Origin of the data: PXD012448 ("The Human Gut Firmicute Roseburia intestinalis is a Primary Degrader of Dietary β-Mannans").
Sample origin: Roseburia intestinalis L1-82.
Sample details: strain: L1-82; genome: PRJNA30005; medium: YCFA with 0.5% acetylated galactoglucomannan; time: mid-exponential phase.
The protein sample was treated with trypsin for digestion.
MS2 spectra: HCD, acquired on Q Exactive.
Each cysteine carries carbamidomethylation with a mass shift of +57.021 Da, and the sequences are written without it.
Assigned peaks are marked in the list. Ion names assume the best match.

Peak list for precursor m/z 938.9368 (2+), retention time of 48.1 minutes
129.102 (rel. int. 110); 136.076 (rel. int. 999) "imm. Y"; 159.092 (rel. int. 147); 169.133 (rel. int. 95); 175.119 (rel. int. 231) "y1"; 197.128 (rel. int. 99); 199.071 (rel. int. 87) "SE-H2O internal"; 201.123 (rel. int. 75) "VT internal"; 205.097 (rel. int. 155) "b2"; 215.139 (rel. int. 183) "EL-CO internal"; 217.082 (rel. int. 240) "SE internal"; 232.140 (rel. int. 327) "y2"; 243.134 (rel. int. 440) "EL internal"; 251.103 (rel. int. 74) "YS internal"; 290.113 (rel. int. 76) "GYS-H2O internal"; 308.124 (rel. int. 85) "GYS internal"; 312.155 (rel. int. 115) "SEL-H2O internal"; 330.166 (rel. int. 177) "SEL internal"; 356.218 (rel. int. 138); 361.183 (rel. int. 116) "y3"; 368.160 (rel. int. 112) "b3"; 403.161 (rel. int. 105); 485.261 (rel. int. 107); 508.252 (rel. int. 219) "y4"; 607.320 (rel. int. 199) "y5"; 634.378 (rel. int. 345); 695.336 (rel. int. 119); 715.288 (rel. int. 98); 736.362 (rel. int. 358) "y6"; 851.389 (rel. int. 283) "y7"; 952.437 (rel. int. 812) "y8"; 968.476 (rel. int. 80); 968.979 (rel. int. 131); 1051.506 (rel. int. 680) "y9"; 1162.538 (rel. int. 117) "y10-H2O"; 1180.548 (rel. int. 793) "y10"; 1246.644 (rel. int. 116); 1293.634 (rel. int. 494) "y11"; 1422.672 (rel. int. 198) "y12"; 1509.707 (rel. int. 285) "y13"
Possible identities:
- FGYSELEVTDEVFEGR [0.99]
PTMs: none | Calculated mass: 1875.8527 Da | Mass error: +3.4 ppm | Intensity explained: 82% | Backbone bonds with an ion: 14 of 15 | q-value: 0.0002 | Protein: Ornithine carbamoyltransferase (argF, C7G5Q1) | Position in protein: 329-344 | Protein's organism: Roseburia intestinalis | Precursor neutral mass: 1875.859 Da | Residues whose order the peaks leave open: F1-G2